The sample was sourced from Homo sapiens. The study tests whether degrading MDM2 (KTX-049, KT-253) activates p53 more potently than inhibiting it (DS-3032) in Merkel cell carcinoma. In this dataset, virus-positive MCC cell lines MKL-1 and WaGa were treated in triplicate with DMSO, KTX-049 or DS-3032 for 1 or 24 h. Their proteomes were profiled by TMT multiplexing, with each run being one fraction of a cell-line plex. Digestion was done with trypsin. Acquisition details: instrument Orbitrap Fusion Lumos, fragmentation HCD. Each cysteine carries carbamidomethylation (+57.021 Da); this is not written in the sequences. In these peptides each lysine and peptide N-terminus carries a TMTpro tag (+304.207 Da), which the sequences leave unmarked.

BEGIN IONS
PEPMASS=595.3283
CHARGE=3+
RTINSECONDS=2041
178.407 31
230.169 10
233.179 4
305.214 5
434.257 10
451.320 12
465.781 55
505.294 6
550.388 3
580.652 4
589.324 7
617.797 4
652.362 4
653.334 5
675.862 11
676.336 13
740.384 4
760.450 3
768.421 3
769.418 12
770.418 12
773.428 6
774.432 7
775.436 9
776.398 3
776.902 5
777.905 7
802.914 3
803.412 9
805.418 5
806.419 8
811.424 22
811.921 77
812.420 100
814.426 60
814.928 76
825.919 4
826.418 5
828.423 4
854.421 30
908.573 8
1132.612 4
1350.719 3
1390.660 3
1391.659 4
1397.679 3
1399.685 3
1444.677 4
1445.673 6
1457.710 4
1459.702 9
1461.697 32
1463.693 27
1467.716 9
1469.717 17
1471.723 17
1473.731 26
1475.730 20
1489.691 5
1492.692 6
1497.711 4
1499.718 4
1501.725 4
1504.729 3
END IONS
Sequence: unassigned